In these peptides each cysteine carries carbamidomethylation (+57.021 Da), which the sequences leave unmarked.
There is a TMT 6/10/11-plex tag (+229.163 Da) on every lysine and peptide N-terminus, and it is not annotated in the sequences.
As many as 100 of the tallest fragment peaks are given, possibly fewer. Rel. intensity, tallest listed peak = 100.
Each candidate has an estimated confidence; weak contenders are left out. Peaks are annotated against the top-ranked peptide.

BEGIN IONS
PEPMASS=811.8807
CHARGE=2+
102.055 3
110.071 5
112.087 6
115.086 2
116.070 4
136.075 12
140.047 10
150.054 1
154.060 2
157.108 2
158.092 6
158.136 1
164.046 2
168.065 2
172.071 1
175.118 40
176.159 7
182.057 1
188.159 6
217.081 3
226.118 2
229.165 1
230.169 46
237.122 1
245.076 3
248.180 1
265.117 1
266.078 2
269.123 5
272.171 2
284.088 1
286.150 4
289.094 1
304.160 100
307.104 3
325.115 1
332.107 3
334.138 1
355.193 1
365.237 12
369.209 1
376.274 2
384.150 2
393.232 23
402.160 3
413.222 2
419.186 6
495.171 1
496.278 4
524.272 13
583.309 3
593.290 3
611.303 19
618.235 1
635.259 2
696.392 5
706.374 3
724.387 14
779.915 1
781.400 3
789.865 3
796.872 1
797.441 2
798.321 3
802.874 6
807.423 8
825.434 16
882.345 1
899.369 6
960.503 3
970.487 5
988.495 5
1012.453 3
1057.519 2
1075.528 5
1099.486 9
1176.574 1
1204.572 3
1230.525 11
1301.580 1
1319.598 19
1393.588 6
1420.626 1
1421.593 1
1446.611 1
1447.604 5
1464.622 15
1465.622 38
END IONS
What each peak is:
ion	m/z
y1 +R	175.118
y2 +E	304.160
y3 +D	419.186
y5 +SE	635.259
y6 +Y	798.321
y7 +T	899.369
y8 +I	1012.453
y9 +S	1099.486
y10 +M	1230.525
b1 +Y	393.232
b2 +M	524.272
b3 +S	611.303
b4 +I	724.387
b5 +T	825.434
b6 +Y	988.495
b7 +S	1075.528
b8 +E	1204.572
b9 +D	1319.598
y1-H2O	157.108
y1-NH3	158.092
y2-H2O	286.150
y3-NH3	402.160
y5-NH3	618.235
y7-NH3	882.345
b3-H2O	593.290
b4-H2O	706.374
b5-H2O	807.423
b6-H2O	970.487
b7-H2O	1057.519
b9-H2O	1301.580
a1	365.237
a2	496.278
a3	583.309
a4	696.392
a5	797.441
a6	960.503
a8	1176.574
parent-H2O^2	802.874
internal SE	217.081
internal TY-CO	237.122
internal ED	245.076
internal TY	265.117
internal SED	332.107
internal YSED	495.171
immonium E	102.055
immonium R-NH3	112.087
immonium Y	136.075
intact tag	230.169
Match: YMSITYSEDER, 99%
Modifications: only the fixed ones
Formula: C67[13C]4H108N15[15N]O25S
Calculated mass: 1621.7497 Da
Mass error: -1.7 ppm
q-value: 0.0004
Organism: Nematostella vectensis
Residues whose order the peaks leave open: none

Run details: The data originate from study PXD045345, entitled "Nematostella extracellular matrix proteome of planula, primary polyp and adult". Sample origin: Nematostella vectensis. Proteins were digested with trypsin. Mass spectrometer used: Q Exactive.